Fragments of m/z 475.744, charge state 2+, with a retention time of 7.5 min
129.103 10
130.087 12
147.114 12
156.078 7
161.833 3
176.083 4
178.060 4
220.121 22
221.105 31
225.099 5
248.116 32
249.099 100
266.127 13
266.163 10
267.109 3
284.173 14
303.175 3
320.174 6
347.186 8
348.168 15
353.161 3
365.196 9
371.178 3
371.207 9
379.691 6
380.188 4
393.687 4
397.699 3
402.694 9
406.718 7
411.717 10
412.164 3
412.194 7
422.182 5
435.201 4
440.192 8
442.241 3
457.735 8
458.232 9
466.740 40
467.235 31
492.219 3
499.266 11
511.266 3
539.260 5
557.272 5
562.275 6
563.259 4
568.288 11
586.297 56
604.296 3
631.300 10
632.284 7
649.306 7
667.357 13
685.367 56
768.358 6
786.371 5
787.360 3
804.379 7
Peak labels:
147.11  y1
284.17  y2
371.21  y3
442.24  y4
499.27  y5
586.30  y6
685.37  y7
411.72  y8++
266.13  b2
365.20  b3
804.38  b8
402.69  b8++
129.10  y1-H2O
130.09  y1-NH3
266.16  y2-H2O
568.29  y6-H2O
667.36  y7-H2O
248.12  b2-H2O
249.10  b2-NH3
347.19  b3-H2O
348.17  b3-NH3
435.20  b4-NH3
492.22  b5-NH3
562.28  b6-H2O
563.26  b6-NH3
649.31  b7-H2O
786.37  b8-H2O
787.36  b8-NH3
393.69  b8-H2O++
466.74  prec-H2O++
467.24  prec-NH3++
225.10  internal-SH
353.16  internal-GASH
Hits:
#1 QHVSGASHK - 0.99
Modifications: none | Matched intensity: 75% | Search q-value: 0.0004 | Measured neutral mass: 949.473 Da | Order not fixed by the main ion series: none

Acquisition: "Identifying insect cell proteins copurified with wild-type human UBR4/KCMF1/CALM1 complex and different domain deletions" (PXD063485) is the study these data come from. Origin (species): Trichoplusia ni. Conditions of this sample: strain: High Five cells; material: purified recombinant human UBR4/KCMF1/CALM1 complex with copurified insect proteins; extract: HisTrap affinity and size-exclusion purification. Proteolytic enzyme: trypsin. Instrument = Orbitrap Exploris 480; fragmentation = HCD.